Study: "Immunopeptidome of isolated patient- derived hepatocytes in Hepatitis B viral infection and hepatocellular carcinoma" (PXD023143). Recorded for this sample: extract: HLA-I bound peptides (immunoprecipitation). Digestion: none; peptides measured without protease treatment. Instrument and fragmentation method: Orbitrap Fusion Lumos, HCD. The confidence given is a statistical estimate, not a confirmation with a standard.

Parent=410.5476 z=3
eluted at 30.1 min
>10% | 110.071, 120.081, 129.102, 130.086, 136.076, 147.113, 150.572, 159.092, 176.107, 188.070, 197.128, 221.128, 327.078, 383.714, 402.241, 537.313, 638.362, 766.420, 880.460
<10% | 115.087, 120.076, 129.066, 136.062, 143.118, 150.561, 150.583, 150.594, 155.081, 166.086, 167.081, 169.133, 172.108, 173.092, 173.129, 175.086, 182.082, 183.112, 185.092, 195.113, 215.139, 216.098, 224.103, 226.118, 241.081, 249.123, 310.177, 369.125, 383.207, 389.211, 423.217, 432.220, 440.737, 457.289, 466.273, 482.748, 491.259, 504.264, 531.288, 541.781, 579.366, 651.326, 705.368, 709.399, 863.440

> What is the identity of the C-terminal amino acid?
That is tyrosine (Y).

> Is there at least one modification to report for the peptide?
Modifications to report: none.

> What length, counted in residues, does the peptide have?
Number of residues: 11.

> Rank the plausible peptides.
1. FTTNGATARKY, 99%

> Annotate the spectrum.
- y1, 182.082
- y2, 310.177
- y3, 466.273
- y4, 537.313
- y5, 638.362
- y6, 709.399
- y7, 766.420
- y7++, 383.714
- y8, 880.460
- y8++, 440.737
- y9++, 491.259
- y10++, 541.781
- b2, 249.123
- y8-NH3, 863.440
- y8-NH3++, 432.220
- y9-NH3++, 482.748
- a2, 221.128
- internal-TARK, 457.289
- imm. F, 120.081
- imm. Y, 136.076